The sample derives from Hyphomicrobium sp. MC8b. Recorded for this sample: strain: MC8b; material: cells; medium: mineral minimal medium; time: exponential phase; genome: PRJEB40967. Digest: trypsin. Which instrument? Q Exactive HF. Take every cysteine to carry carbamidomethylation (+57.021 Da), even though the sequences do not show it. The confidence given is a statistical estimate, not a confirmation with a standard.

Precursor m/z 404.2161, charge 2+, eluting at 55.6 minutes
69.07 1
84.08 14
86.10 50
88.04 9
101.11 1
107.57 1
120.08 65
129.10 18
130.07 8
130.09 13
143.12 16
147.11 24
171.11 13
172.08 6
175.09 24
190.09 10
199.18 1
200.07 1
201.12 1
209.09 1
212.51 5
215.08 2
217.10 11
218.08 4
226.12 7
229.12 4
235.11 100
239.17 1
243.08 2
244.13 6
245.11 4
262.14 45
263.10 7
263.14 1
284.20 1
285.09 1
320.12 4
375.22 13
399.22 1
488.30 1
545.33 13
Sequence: DFGIIDK [0.98]
Calculated monoisotopic mass: 806.4174 Da | Precursor error: +0.3 ppm | Intensity explained: 83% | Backbone bonds with an ion: 5 of 6 | Measured neutral mass: 806.418 Da
Ion assignments: 147.11 y1 | 262.14 y2 | 375.22 y3 | 488.30 y4 | 545.33 y5 | 263.10 b2 | 320.12 b3 | 129.10 y1-H2O | 130.09 y1-NH3 | 244.13 y2-H2O | 245.11 y2-NH3 | 88.04 a1 | 235.11 a2 | 143.12 internal-GI-CO | 171.11 internal-GI | 201.12 internal-ID-CO | 229.12 internal-ID | 284.20 internal-GII | 399.22 internal-GIID | 84.08 K-NH3 immonium | 86.10 L/I immonium | 101.11 K immonium | 120.08 F immonium